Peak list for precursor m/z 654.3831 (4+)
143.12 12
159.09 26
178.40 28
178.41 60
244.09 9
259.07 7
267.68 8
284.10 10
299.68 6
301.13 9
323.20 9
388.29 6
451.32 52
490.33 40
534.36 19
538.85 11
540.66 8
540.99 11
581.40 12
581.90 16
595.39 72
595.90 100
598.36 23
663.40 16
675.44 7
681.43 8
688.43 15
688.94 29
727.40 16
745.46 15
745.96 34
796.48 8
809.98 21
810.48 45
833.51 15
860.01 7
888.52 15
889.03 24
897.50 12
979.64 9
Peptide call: [+304.2071]-K[+304.2071]LEPIWNEVGLEM[+15.9949]K[+304.2071], very high, 99%
Formula: C101[13C]21H199N21[15N]6O32S; Calculated mass: 2613.5022 Da; Precursor mass error: +0.4 ppm; Matched intensity: 56%; Cleavages seen: 10 of 13; From protein: Protein disulfide-isomerase TMX3 (TMX3, Q96JJ7); Position in protein: 58-71; Species: Homo sapiens; Order not shown by the fragments: K1-E3, G10-L11
Ions assigned:
451.32	y1
598.36	y2
299.68	y2²⁺
727.40	y3
897.50	y5
979.64	b3
490.33	b3²⁺
538.85	b4²⁺
595.39	b5²⁺
688.43	b6²⁺
745.46	b7²⁺
809.98	b8²⁺
534.36	y2-CH4SO
267.68	y2-CH4SO²⁺
663.40	y3-CH4SO
833.51	y5-CH4SO
159.09	immonium W
595.90	b5²⁺ isotope

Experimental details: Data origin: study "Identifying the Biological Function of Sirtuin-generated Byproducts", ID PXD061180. The specimen is from Homo sapiens. Recorded for this sample: strain: HCT116; material: cell lysate; extract: soluble fraction after 48-58 °C heat gradient; multiplexed treatments: water control, O-acetyl-ADP-ribose, ADP-ribose, nicotinamide, NAD, AMP (1 mM each). Proteins were cut into peptides with trypsin. The mass spectrometer used was Orbitrap Fusion Lumos, with HCD as the fragmentation method.